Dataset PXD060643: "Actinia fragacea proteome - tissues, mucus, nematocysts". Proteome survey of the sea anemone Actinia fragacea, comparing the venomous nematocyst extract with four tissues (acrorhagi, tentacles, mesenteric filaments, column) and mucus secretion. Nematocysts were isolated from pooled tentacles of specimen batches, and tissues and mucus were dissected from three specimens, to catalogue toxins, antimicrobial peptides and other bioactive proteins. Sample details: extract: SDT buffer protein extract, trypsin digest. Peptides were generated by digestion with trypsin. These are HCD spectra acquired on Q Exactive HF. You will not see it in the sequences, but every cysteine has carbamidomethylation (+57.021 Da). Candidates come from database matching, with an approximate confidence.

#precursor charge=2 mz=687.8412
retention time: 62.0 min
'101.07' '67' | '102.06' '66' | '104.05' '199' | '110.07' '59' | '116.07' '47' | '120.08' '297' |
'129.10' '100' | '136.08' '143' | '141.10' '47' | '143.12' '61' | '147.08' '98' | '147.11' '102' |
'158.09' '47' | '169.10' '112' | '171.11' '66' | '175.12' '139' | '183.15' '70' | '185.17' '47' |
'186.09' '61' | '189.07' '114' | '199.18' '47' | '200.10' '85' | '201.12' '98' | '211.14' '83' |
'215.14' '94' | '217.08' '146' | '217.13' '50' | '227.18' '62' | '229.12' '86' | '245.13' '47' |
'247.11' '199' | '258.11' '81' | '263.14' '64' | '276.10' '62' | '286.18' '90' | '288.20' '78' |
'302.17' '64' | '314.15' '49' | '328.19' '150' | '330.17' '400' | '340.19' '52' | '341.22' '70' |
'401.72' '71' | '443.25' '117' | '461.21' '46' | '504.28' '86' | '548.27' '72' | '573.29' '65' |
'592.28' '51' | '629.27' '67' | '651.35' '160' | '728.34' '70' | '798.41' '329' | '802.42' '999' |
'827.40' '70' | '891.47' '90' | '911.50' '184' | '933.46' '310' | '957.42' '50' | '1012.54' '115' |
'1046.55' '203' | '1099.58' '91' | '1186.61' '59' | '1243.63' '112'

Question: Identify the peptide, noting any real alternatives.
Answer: MGSSTLFFSELR, 0.99

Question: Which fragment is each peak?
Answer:
- imm(E), 102.06
- imm(M), 104.05
- imm(F), 120.08
- y1-NH3, 158.09
- y1, 175.12
- b2, 189.07
- b3, 276.10
- y2, 288.20
- int STL, 302.17
- int SEL, 330.17
- y4, 504.28
- y5, 651.35
- y6, 798.41
- y7, 911.50
- y8, 1012.54
- y9, 1099.58
- y10, 1186.61
- y11, 1243.63

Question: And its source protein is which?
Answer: receptor protein-tyrosine kinase (LOC116305773, A0A6P8IWU4, Actinia tenebrosa), residues 1168 to 1179.

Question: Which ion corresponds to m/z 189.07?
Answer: The peak at m/z 189.07 is assigned to b2, which represents the first 2 residues (MG), charge 1+.